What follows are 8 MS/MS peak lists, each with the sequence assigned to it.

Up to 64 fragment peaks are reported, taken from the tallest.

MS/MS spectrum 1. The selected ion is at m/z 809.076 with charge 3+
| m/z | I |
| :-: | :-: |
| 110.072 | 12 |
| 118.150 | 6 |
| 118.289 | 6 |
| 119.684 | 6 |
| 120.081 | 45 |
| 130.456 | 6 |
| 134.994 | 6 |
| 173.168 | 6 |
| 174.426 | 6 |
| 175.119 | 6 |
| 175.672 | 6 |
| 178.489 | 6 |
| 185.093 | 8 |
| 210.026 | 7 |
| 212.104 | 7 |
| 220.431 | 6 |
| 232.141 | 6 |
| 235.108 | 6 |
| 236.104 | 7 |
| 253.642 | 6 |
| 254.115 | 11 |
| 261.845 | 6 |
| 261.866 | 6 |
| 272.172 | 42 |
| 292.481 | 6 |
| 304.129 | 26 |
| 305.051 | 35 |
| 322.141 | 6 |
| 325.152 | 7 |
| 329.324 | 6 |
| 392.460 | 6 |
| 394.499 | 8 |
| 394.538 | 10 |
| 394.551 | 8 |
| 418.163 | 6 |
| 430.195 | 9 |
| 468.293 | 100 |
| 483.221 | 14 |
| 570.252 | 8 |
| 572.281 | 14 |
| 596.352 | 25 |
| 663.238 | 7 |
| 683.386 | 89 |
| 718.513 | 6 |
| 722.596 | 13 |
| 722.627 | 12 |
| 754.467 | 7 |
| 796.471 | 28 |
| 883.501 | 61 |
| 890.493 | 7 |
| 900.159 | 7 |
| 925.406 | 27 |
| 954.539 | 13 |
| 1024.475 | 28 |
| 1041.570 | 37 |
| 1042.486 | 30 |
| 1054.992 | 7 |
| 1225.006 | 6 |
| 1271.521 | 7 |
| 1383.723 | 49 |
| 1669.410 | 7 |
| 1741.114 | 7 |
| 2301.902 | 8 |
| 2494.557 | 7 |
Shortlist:
1. SSFSFSAGTAVPSSASASLSQPVPR: 90%
Source protein: Lysine-specific demethylase RSBN1L (RSBN1L, Q6PCB5)
Fragment ions: F immonium = 120.081 | y1 = 175.119 | internal-PS = 185.093 | internal-SF = 235.108 | y2 = 272.172 | b3-H2O = 304.129 | b3 = 322.141 | internal-PSSAS = 430.195 | y4 = 468.293 | y5 = 596.352 | y6 = 683.386 | y7 = 796.471 | y8 = 883.501 | b10-H2O = 925.406 | y9 = 954.539 | b11-H2O = 1024.475 | y10 = 1041.570 | b11 = 1042.486 | y14 = 1383.723

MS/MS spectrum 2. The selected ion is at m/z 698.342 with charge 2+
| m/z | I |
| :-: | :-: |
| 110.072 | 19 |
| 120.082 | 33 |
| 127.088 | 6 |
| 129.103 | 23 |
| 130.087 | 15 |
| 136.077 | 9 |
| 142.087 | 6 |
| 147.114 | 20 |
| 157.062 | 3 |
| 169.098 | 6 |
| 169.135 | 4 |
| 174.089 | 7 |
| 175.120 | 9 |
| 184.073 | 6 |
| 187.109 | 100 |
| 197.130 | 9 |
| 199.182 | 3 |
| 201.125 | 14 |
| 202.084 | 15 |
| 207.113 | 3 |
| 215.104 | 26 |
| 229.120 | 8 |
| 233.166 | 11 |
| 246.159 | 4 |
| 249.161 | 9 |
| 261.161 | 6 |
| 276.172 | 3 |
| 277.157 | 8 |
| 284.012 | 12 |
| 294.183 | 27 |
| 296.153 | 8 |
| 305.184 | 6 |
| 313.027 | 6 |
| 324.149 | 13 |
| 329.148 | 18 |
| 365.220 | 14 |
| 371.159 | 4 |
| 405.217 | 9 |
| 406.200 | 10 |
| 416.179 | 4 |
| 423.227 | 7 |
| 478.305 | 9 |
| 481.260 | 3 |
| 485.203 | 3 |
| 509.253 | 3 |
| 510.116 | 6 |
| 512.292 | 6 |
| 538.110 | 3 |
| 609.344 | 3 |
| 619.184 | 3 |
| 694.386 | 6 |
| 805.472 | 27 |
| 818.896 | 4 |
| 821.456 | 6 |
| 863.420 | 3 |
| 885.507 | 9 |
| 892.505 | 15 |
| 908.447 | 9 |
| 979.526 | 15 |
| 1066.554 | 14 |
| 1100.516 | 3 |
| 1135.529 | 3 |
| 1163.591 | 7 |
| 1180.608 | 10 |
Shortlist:
1. DVNSSSPVMLAFK selected as M+1: 90%
Source protein: Translin-associated protein X (TSNAX, Q99598)
Fragment ions: F immonium = 120.082 | y1-H2O = 129.103 | y1-NH3 = 130.087 | y1 = 147.114 | internal-PV-CO = 169.135 | internal-NS-CO = 174.089 | internal-NS-H2O = 184.073 | a2 = 187.109 | internal-PV = 197.130 | internal-NS = 202.084 | b2 = 215.104 | y2-H2O = 276.172 | y2-NH3 = 277.157 | y2 = 294.183 | b3 = 329.148 | y3 = 365.220 | b4 = 416.179 | y4 = 478.305 | y9-H2O²⁺ = 481.260 | b5-H2O = 485.203 | internal-PVMLA = 512.292 | y5 = 609.344 | y7 = 805.472 | y8 = 892.505 | y9 = 979.526 | y10 = 1066.554 | y11-NH3 = 1163.591 | y11 = 1180.608

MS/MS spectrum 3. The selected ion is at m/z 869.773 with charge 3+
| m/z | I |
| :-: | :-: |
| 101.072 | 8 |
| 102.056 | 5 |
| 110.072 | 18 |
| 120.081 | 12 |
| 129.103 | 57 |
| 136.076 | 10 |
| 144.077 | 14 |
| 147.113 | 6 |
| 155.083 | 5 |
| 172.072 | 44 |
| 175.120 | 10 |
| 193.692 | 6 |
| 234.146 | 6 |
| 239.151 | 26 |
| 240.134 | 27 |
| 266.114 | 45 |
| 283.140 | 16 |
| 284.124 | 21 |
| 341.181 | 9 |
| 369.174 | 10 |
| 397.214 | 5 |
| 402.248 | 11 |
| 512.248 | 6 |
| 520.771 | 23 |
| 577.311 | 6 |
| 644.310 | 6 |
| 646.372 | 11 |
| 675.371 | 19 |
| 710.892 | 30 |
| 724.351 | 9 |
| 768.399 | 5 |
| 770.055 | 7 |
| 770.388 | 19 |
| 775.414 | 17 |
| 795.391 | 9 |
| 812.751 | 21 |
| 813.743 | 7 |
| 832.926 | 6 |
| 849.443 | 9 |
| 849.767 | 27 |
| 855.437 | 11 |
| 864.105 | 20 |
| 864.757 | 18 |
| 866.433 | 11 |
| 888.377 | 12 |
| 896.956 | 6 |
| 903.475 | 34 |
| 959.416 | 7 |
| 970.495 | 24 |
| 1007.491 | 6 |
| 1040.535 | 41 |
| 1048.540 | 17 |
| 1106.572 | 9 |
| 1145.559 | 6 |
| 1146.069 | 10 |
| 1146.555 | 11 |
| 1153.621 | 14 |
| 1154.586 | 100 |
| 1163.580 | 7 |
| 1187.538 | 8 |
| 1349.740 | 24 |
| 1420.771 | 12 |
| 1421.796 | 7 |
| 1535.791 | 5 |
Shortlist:
1. [Carbamyl]-QKPDGVFQEDAPVIHQEMIGGLR: 99%
Source protein: Complement C3 (C3, P01024)
Fragment ions: Q immonium = 101.072 | E immonium = 102.056 | H immonium = 110.072 | F immonium = 120.081 | a1 = 144.077 | b1 = 172.072 | y1 = 175.120 | b2-NH3 = 283.140 | internal-DAP = 284.124 | internal-KPD = 341.181 | y4 = 402.248 | b4 = 512.248 | y9²⁺ = 520.771 | y10²⁺ = 577.311 | internal-PDGVFQ = 644.310 | y6 = 646.372 | y12²⁺ = 675.371 | y13²⁺ = 710.892 | y14²⁺ = 768.399 | y21³⁺ = 770.055 | y7 = 775.414 | y22³⁺ = 812.751 | y15²⁺ = 832.926 | precursor-NH3³⁺ = 864.105 | y16²⁺ = 896.956 | y8 = 903.475 | y17²⁺ = 970.495 | y9 = 1040.535 | y19²⁺ = 1048.540 | y21-H2O²⁺ = 1145.559 | y21-NH3²⁺ = 1146.069 | y10 = 1153.621 | y21²⁺ = 1154.586 | b10 = 1187.538 | y12 = 1349.740 | y13 = 1420.771 | y14 = 1535.791

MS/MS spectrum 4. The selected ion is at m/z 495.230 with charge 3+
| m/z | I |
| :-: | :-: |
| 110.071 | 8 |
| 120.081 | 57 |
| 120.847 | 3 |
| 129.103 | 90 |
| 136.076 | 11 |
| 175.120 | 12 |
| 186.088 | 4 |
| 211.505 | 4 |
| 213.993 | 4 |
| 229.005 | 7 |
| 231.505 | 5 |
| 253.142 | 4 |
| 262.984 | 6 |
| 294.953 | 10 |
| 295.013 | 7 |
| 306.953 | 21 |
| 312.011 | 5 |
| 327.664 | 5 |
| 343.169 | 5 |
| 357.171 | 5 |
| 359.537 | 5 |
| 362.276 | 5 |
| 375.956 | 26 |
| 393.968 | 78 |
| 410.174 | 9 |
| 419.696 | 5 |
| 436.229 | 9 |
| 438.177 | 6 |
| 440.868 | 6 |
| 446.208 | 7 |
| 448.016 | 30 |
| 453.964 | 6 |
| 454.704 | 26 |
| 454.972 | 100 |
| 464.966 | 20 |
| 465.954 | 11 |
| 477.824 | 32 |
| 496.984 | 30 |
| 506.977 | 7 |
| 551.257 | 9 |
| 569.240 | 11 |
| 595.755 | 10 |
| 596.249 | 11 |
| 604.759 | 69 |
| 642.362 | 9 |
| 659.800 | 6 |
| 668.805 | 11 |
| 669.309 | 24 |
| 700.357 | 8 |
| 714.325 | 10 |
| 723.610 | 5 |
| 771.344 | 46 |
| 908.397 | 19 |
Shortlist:
1. FKANDHGYDNFR: 99%
Source protein: Endothelin receptor type B (EDNRB, P24530)
Fragment ions: H immonium = 110.071 | F immonium = 120.081 | Y immonium = 136.076 | y1 = 175.120 | b6²⁺ = 357.171 | y3 = 436.229 | internal-ANDH = 438.177 | y11³⁺ = 446.208 | y7²⁺ = 454.704 | y4 = 551.257 | y9²⁺ = 569.240 | y10-H2O²⁺ = 595.755 | y10-NH3²⁺ = 596.249 | y10²⁺ = 604.759 | y11-H2O²⁺ = 659.800 | y11²⁺ = 668.805 | y5 = 714.325 | y6 = 771.344 | y7 = 908.397

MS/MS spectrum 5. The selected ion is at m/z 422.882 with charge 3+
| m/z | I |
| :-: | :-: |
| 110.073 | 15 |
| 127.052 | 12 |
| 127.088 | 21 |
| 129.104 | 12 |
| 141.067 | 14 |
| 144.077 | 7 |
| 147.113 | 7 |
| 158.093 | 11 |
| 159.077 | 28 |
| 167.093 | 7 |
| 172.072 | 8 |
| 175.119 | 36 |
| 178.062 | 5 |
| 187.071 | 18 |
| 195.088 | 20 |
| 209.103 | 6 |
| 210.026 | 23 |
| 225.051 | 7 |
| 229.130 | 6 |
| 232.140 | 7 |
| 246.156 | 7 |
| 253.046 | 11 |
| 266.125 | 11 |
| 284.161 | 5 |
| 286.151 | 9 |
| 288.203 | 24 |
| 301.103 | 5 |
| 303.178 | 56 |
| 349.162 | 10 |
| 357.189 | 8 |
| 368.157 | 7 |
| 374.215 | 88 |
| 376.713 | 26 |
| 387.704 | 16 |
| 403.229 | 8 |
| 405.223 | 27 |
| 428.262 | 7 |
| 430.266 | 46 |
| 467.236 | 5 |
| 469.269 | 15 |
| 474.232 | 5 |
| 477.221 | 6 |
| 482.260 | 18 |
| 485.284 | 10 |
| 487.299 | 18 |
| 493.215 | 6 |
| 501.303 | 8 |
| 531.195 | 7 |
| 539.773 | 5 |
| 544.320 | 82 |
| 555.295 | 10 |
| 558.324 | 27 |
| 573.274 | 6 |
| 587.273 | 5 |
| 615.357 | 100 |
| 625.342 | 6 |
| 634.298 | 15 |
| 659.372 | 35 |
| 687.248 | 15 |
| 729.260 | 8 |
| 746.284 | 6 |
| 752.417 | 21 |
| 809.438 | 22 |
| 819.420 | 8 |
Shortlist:
1. [Carbamyl]-NGDKGHAGLAGAR: 99%
Source protein: Collagen alpha-2(I) chain (COL1A2, P08123)
Fragment ions: H immonium = 110.073 | y1-NH3 = 158.093 | internal-GH-CO = 167.093 | y1 = 175.119 | internal-GH = 195.088 | internal-HA = 209.103 | y2-NH3 = 229.130 | y2 = 246.156 | internal-GHA = 266.125 | y3-NH3 = 286.151 | y3 = 303.178 | y4-NH3 = 357.189 | y4 = 374.215 | y8²⁺ = 376.713 | y9²⁺ = 405.223 | y10²⁺ = 469.269 | y5 = 487.299 | y6 = 544.320 | y12²⁺ = 555.295 | y7 = 615.357 | y8 = 752.417 | y9 = 809.438

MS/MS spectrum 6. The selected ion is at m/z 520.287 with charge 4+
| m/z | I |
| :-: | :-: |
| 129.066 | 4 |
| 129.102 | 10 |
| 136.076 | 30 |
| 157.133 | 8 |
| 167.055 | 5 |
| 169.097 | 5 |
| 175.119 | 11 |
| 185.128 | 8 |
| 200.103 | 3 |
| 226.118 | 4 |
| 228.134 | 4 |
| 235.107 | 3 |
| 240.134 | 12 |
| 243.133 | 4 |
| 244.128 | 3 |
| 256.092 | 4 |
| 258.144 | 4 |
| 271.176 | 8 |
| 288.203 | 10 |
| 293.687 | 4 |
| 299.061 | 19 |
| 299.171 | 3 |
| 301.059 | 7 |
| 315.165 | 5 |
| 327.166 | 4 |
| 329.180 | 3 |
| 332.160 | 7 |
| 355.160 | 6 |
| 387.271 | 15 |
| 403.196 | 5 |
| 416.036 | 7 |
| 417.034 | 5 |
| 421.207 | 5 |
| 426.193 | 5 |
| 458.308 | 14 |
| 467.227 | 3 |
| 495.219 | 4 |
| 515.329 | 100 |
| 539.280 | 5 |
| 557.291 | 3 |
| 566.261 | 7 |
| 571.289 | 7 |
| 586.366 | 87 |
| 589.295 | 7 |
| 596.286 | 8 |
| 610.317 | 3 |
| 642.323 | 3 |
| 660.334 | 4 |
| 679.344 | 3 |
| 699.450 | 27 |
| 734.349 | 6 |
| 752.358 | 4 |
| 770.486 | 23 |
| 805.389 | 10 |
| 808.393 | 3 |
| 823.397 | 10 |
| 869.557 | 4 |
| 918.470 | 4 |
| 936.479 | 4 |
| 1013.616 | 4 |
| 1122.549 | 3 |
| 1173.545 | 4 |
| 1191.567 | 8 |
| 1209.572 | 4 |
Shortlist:
1. EKPAYYALEGSVAIAGAVIR: 99%
Source protein: Glycerol kinase 2 (GK2, Q14410)
Fragment ions: internal-AG = 129.066 | Y immonium = 136.076 | internal-AL-CO = 157.133 | b3-H2O²⁺ = 169.097 | y1 = 175.119 | internal-AL = 185.128 | internal-AGA = 200.103 | internal-GSV-H2O = 226.118 | internal-GAV = 228.134 | internal-AY = 235.107 | b2-H2O = 240.134 | internal-LE = 243.133 | internal-GSV = 244.128 | b2 = 258.144 | y2-NH3 = 271.176 | y2 = 288.203 | y6²⁺ = 293.687 | internal-AGAV = 299.171 | internal-GSVA = 315.165 | internal-PAY = 332.160 | y3 = 387.271 | b7-H2O²⁺ = 403.196 | y4 = 458.308 | internal-PAYY = 495.219 | y5 = 515.329 | internal-PAYYA = 566.261 | b5-H2O = 571.289 | y6 = 586.366 | b5 = 589.295 | b11-H2O²⁺ = 596.286 | internal-PAYYAL = 679.344 | y7 = 699.450 | b6-H2O = 734.349 | b6 = 752.358 | y8 = 770.486 | b7-H2O = 805.389 | b7 = 823.397 | y9 = 869.557 | b8-H2O = 918.470 | b8 = 936.479 | y11 = 1013.616 | b10 = 1122.549 | b11-H2O = 1191.567 | b11 = 1209.572

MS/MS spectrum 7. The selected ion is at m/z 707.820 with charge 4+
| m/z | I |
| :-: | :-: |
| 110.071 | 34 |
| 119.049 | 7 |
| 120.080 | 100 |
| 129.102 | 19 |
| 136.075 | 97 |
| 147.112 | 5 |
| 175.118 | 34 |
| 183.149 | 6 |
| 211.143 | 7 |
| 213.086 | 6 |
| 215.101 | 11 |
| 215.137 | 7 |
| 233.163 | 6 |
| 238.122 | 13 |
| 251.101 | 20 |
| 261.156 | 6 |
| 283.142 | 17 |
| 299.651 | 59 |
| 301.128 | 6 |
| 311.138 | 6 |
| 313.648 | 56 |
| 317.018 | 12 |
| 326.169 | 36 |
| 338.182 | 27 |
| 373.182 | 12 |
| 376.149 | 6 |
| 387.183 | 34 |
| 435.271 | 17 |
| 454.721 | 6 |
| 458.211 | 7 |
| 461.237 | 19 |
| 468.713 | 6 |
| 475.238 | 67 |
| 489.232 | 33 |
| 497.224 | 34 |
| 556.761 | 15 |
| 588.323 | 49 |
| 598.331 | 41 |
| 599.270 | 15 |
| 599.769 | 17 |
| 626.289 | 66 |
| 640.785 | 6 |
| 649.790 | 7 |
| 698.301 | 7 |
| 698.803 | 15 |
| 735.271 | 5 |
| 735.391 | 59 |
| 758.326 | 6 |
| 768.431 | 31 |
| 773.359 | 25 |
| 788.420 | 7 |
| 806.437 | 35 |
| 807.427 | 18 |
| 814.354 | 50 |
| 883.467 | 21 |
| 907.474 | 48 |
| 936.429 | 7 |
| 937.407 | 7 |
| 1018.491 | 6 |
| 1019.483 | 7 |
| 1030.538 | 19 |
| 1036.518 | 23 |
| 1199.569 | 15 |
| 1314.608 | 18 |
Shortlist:
1. [Acetyl]-LGDYHFYGFGTDVDYETAFIHYR: 90%
Source protein: Protein sel-1 homolog 1 (SEL1L, Q9UBV2)
Fragment ions: H immonium = 110.071 | F immonium = 120.080 | Y immonium = 136.075 | y1 = 175.118 | internal-DV = 215.101 | internal-FI-CO = 233.163 | y3²⁺ = 238.122 | internal-FI = 261.156 | internal-FY-CO = 283.142 | internal-YH = 301.128 | internal-FY = 311.138 | y2 = 338.182 | y3-NH3 = 458.211 | y3 = 475.238 | y4 = 588.323 | y5 = 735.391 | y6 = 806.437 | y7 = 907.474 | y8-NH3 = 1019.483 | y8 = 1036.518 | y9 = 1199.569 | y10 = 1314.608

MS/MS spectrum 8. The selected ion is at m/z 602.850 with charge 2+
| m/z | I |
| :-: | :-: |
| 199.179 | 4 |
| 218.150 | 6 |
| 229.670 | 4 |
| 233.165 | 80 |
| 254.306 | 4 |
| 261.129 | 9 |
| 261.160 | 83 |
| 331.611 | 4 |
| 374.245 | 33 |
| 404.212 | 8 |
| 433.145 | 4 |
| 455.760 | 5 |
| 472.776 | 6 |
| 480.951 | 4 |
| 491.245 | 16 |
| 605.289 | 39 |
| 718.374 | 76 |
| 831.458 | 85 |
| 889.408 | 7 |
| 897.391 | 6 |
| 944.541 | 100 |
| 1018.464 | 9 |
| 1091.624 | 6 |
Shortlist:
1. LFLLINSGEAK: 99%
Source protein: Contactin-associated protein-like 4 (CNTNAP4, Q9C0A0)
Fragment ions: y2 = 218.150 | a2 = 233.165 | b2 = 261.160 | b3 = 374.245 | y4 = 404.212 | y9²⁺ = 472.776 | y5 = 491.245 | y6 = 605.289 | y7 = 718.374 | y8 = 831.458 | y9 = 944.541 | y10 = 1091.624

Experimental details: The sample was sourced from Homo sapiens. The proteins were cleaved with trypsin. Acquired with HCD fragmentation.